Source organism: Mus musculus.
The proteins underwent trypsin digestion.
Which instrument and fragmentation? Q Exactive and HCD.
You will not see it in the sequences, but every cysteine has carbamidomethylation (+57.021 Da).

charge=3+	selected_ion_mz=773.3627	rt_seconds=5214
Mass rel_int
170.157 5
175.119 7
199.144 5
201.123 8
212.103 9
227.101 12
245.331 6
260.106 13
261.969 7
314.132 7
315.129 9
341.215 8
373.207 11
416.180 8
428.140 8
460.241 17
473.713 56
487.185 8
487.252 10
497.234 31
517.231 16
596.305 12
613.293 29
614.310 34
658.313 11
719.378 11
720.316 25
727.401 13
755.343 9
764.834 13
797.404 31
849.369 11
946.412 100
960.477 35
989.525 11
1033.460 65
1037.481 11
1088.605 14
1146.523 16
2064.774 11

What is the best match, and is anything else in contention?
  AAGDTVVIENSDISPEMESPEK [0.99]

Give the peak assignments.
199.144 int. VV, 201.123 int. TV, 227.101 int. PE, 314.132 int. SPE, 315.129 b4, 373.207 y3, 416.180 b5, 460.241 y4, 473.713 y8^2+, 487.185 int. PEME, 497.234 b6-H2O, 517.231 y9^2+, 596.305 b7-H2O, 614.310 b7, 720.316 y6, 727.401 b8, 849.369 y7, 946.412 y8, 1033.460 y9, 1146.523 y10

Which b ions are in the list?
b4, b5, b7 and b8.